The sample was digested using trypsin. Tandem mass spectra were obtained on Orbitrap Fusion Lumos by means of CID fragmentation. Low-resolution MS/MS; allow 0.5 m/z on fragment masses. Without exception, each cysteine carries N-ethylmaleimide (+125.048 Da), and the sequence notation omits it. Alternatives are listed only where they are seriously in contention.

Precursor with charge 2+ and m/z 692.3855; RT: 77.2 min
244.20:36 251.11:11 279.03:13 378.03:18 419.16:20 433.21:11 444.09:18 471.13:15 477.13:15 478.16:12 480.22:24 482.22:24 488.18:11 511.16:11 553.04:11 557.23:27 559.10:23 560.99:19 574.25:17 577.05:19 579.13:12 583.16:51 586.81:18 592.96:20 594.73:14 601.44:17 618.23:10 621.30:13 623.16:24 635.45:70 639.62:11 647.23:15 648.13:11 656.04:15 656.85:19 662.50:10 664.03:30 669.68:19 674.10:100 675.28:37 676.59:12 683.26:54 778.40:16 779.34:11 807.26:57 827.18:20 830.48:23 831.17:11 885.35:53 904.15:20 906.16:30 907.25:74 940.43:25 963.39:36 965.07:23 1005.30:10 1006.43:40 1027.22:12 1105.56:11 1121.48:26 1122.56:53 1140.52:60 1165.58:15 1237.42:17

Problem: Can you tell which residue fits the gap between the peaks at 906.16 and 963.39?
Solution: The residue mass of glycine (G) is 57.02, which matches the gap of 57.23.

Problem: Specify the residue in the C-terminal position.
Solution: Lysine, written K.

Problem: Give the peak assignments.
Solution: 244.20 (y2), 444.09 (y4), 557.23 (y5), 807.26 (y7), 906.16 (y8), 963.39 (y9), 482.22 (y9²⁺), 1165.58 (y11), 583.16 (y11²⁺), 656.85 (y12²⁺), 577.05 (b6), 827.18 (b8), 940.43 (b9), 1027.22 (b10), 1140.52 (b11), 1237.42 (b12), 559.10 (b6-H2O), 683.26 (precursor-H2O²⁺)

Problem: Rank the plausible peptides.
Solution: AFSDGVLHLSIPK
P(correct): 0.99